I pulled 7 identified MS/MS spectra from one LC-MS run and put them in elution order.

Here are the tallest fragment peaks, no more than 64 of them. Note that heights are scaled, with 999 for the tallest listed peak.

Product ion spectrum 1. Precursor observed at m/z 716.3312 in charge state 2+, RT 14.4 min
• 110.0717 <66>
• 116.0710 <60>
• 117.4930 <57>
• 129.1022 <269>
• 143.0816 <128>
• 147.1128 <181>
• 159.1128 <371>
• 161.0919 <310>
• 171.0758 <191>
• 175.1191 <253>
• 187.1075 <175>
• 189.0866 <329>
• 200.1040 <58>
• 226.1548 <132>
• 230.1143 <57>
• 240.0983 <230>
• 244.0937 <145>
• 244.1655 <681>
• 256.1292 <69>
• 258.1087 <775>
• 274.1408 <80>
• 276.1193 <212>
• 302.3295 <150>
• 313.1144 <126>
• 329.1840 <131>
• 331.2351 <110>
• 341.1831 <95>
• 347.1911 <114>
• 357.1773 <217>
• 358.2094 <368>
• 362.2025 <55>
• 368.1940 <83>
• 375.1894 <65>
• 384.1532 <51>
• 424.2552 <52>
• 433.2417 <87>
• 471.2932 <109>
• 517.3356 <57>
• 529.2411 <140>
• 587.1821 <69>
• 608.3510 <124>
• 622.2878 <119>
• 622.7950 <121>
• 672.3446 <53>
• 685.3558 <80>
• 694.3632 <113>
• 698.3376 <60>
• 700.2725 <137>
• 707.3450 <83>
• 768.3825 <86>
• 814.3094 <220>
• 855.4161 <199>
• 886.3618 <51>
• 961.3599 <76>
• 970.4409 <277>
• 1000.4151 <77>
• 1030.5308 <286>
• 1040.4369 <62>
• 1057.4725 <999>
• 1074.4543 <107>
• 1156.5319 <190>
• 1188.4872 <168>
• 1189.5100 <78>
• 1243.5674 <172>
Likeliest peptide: TSSVSDSC(+57.02)HINPK (secure, 99%)
PTMs: carbamidomethylation on C8
Molecular formula: C57H94N18O23S
Theoretical neutral mass: 1430.6460 Da
Observed mass: 1430.648 Da
Ion assignments:
147.1128	y1
244.1655	y2
358.2094	y3
471.2932	y4
608.3510	y5
768.3825	y6
855.4161	y7
970.4409	y8
1057.4725	y9
529.2411	y9(2+)
1156.5319	y10
1243.5674	y11
622.2878	y11(2+)
189.0866	b2
276.1193	b3
375.1894	b4
961.3599	b9
1074.4543	b10
1188.4872	b11
129.1022	y1-H2O
226.1548	y2-H2O
341.1831	y3-NH3
1040.4369	y9-NH3
171.0758	b2-H2O
258.1087	b3-H2O
357.1773	b4-H2O
161.0919	a2
347.1911	a4
159.1128	internal SV-CO
187.1075	internal SV
256.1292	internal SSV-H2O
274.1408	internal SSV
110.0717	imm(H)
622.7950	y11(2+) iso1

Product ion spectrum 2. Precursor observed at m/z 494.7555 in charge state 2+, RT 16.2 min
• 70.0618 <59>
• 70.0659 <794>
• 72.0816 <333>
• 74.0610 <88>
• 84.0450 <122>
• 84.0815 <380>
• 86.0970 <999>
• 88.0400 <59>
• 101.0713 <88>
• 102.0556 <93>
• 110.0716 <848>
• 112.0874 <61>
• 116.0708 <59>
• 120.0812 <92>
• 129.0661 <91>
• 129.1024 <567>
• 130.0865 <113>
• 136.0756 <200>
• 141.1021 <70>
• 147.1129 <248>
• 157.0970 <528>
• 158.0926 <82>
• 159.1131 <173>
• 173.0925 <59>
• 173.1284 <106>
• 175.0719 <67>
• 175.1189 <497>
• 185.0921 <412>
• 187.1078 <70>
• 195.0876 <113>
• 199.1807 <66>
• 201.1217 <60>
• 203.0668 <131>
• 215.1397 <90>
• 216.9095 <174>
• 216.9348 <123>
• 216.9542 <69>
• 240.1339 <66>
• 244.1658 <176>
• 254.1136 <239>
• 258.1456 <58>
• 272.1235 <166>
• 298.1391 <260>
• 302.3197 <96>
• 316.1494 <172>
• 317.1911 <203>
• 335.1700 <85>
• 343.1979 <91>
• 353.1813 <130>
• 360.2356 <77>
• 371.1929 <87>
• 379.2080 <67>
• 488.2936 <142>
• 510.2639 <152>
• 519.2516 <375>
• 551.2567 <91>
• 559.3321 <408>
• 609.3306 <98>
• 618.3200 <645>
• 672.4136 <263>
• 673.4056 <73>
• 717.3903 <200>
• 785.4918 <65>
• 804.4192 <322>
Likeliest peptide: SPSVVSDAAR (secure, 99%)
PTMs: none
Molecular formula: C40H69N13O16
Theoretical neutral mass: 987.4985 Da
Observed mass: 987.496 Da
Ion assignments:
175.1189	y1
317.1911	y3
519.2516	y5
618.3200	y6
717.3903	y7
804.4192	y8
185.0921	b2
272.1235	b3
371.1929	b4
158.0926	y1-NH3
254.1136	b3-H2O
353.1813	b4-H2O
157.0970	a2
343.1979	a4
70.0659	imm(P)
72.0816	imm(V)
88.0400	imm(D)
112.0874	imm(R-NH3)

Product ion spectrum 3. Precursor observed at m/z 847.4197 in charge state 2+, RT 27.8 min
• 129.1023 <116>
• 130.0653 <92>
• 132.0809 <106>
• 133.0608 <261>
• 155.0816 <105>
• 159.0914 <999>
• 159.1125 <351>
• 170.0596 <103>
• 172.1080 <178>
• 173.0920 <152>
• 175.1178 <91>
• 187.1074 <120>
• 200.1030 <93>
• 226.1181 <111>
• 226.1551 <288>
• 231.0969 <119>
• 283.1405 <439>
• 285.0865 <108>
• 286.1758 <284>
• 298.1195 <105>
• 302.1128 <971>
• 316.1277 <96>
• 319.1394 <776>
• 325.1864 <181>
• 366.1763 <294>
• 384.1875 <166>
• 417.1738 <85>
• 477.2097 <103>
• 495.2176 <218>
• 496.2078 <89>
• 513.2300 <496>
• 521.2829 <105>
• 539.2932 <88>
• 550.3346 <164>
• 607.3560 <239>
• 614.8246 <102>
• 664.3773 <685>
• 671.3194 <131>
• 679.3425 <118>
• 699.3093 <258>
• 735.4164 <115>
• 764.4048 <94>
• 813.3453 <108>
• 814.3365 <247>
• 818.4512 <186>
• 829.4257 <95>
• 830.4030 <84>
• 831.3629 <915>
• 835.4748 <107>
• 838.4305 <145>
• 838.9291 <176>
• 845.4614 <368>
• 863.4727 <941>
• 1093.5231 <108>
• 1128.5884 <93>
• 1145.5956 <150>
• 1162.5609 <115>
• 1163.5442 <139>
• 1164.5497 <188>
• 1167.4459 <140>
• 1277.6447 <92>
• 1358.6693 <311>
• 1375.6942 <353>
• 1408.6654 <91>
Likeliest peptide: QAGGPKPQVPGQTEWN (probable, 90%)
PTMs: none
Molecular formula: C74H112N22O24
Theoretical neutral mass: 1692.8220 Da
Observed mass: 1692.825 Da
Ion assignments:
133.0608	y1
319.1394	y2
831.3629	y7
200.1030	b2
539.2932	b6
764.4048	b8
863.4727	b9
1145.5956	b12
1375.6942	b14
302.1128	y2-NH3
813.3453	y7-H2O
814.3365	y7-NH3
521.2829	b6-H2O
845.4614	b9-H2O
1128.5884	b12-NH3
614.8246	b13-H2O(2+)
1358.6693	b14-NH3
679.3425	b14-H2O(2+)
172.1080	a2
835.4748	a9
155.0816	internal GP
226.1181	internal PQ
226.1551	internal PK
231.0969	internal TE
283.1405	internal PGQ
298.1195	internal EW-H2O
316.1277	internal EW
325.1864	internal PQV
384.1875	internal PGQT
417.1738	internal TEW
513.2300	internal PGQTE
550.3346	internal PKPQV
699.3093	internal PGQTEW
159.0914	imm(W)

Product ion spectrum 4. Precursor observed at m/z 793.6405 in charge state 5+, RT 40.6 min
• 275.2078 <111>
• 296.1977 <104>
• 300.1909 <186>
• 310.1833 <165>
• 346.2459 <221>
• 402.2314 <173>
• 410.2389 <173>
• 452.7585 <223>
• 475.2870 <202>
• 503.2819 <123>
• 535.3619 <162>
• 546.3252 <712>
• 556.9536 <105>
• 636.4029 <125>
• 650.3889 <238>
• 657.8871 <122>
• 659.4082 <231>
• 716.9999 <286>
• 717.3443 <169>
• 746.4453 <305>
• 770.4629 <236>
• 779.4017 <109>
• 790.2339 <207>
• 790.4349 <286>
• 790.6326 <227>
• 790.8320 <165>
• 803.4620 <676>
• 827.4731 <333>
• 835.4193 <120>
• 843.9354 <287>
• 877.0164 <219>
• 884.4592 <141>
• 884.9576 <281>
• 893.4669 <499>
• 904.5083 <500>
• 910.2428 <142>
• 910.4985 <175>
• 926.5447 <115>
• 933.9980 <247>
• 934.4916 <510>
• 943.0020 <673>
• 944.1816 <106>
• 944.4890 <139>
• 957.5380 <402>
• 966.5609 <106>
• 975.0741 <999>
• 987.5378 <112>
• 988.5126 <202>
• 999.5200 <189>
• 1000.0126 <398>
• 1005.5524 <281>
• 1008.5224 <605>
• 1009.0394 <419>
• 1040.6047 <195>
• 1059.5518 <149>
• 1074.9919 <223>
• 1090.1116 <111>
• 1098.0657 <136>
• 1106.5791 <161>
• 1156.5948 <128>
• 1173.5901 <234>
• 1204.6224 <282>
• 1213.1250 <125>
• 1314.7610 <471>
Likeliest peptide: QAKPEEIQQAIQHQGVVMPVVNPKPVITTGSIAEAKK (secure, 99%)
PTMs: none
Molecular formula: C175H295N49O53S
Theoretical neutral mass: 3963.1616 Da
Observed mass: 3963.166 Da
Ion assignments:
275.2078	y2
346.2459	y3
475.2870	y4
546.3252	y5
659.4082	y6
746.4453	y7
803.4620	y8
402.2314	y8(2+)
904.5083	y9
452.7585	y9(2+)
1005.5524	y10
503.2819	y10(2+)
1314.7610	y13
657.8871	y13(2+)
770.4629	y15(2+)
827.4731	y16(2+)
877.0164	y17(2+)
926.5447	y18(2+)
975.0741	y19(2+)
650.3889	y19(3+)
1040.6047	y20(2+)
843.9354	b15(2+)
893.4669	b16(2+)
943.0020	b17(2+)
1008.5224	b18(2+)
1106.5791	b20(2+)
1213.1250	b22(2+)
987.5378	y10-H2O
966.5609	y19-NH3(2+)
310.1833	b3-H2O
779.4017	b7-NH3
835.4193	b15-NH3(2+)
884.4592	b16-H2O(2+)
884.9576	b16-NH3(2+)
933.9980	b17-H2O(2+)
934.4916	b17-NH3(2+)
999.5200	b18-H2O(2+)
1000.0126	b18-NH3(2+)
1098.0657	b20-NH3(2+)
1204.6224	b22-NH3(2+)
790.2339	precursor-NH3(5+)
296.1977	internal PVV
410.2389	internal PVVN
535.3619	internal PKPVI
790.4349	precursor-NH3(5+) iso1
790.6326	precursor-NH3(5+) iso2
790.8320	precursor-NH3(5+) iso3

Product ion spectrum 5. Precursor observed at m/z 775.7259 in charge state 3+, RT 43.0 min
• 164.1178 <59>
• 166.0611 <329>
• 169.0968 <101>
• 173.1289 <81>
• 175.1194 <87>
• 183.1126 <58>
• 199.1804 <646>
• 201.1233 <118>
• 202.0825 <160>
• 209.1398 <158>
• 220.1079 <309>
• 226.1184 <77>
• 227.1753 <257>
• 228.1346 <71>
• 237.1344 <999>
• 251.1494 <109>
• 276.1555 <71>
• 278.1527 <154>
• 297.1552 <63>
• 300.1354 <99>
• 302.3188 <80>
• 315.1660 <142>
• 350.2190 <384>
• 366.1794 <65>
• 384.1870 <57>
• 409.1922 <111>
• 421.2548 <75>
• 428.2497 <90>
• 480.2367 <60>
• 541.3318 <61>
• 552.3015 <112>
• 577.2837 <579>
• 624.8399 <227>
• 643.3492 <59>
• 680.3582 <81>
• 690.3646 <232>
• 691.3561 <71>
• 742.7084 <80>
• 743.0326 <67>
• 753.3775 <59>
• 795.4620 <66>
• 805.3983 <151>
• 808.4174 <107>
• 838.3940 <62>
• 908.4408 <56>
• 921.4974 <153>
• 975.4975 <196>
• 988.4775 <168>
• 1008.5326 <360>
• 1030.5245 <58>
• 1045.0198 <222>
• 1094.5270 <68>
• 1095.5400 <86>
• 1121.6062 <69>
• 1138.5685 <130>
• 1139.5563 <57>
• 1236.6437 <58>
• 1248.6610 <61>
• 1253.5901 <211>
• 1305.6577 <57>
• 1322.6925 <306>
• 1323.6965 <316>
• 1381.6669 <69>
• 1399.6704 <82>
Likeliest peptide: VHLATATSYKDYGLDIPAMMK (secure, 99%)
PTMs: none
Molecular formula: C104H165N25O31S2
Theoretical neutral mass: 2324.1545 Da
Observed mass: 2324.156 Da
Ion assignments:
278.1527	y2
409.1922	y3
480.2367	y4
577.2837	y5
690.3646	y6
805.3983	y7
975.4975	y9
1138.5685	y10
1253.5901	y11
988.4775	y18(2+)
1045.0198	y19(2+)
237.1344	b2
350.2190	b3
421.2548	b4
209.1398	a2
169.0968	internal PA
251.1494	internal HL
300.1354	internal PAM

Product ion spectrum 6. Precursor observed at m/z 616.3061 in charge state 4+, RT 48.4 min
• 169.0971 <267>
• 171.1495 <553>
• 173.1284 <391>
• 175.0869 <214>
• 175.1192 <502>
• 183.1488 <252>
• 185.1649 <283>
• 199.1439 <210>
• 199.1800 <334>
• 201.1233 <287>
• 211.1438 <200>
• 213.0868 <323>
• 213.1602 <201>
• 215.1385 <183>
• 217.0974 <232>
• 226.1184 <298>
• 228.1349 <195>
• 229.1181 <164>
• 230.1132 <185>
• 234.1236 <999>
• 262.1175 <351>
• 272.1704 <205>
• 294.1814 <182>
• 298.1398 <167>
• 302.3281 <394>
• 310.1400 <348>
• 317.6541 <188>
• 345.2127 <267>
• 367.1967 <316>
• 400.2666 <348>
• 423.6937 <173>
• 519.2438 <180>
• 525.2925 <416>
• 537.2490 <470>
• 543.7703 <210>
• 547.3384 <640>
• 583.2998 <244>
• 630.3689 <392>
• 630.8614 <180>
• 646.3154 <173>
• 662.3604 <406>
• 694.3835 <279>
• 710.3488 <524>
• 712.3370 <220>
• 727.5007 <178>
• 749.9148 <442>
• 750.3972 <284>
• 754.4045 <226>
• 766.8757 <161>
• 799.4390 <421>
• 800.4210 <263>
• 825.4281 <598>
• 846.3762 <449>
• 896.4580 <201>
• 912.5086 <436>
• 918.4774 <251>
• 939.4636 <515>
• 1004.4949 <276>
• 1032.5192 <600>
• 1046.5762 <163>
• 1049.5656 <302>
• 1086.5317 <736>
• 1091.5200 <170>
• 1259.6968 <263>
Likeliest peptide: NFDDLKTQVDTVFNYDFPKR (probable, 90%)
PTMs: none
Molecular formula: C112H164N28O35
Theoretical neutral mass: 2461.1914 Da
Observed mass: 2461.195 Da
Ion assignments:
175.1192	y1
400.2666	y3
547.3384	y4
662.3604	y5
825.4281	y6
939.4636	y7
1086.5317	y8
543.7703	y8(2+)
262.1175	b2
234.1236	a2

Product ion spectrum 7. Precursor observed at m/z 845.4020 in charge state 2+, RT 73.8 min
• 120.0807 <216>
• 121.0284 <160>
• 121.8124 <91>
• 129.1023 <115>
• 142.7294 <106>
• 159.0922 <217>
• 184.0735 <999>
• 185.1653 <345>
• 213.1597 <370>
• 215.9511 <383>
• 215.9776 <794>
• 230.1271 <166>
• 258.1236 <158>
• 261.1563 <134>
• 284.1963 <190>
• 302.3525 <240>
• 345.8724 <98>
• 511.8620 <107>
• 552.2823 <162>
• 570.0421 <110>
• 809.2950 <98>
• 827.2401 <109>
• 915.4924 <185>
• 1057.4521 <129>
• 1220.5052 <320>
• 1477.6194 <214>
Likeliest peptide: LVAWYDNEFGYANK (probable, 90%)
PTMs: none
Molecular formula: C80H108N18O23
Theoretical neutral mass: 1688.7835 Da
Observed mass: 1688.789 Da
Ion assignments:
261.1563	y2
552.2823	y5
1057.4521	y9
1220.5052	y10
1477.6194	y12
213.1597	b2
284.1963	b3
129.1023	y1-H2O
185.1653	a2
120.0807	imm(F)
159.0922	imm(W)

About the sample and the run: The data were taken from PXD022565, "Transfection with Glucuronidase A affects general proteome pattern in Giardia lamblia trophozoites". Derived from Giardia duodenalis assemblage B. The study tests how stable transfection with a plasmid expressing a foreign gene (E. coli glucuronidase A, GusA, with a puromycin resistance marker) changes the whole proteome of Giardia lamblia WBC6 trophozoites. Untransfected and GusA-transfected trophozoites were compared by label-free shotgun proteomics with three biological replicates each and three repeat injections. Trophozoite pellets lysed in 8 M urea, reduced, alkylated, acetone precipitated, trypsin digested; 500 ng injected in triplicate on EASY-nLC 1000 C18 60 min gradient, Q Exactive HF, top-15 data-dependent acquisition. Digestion protease: trypsin. Setup: Q Exactive HF, HCD.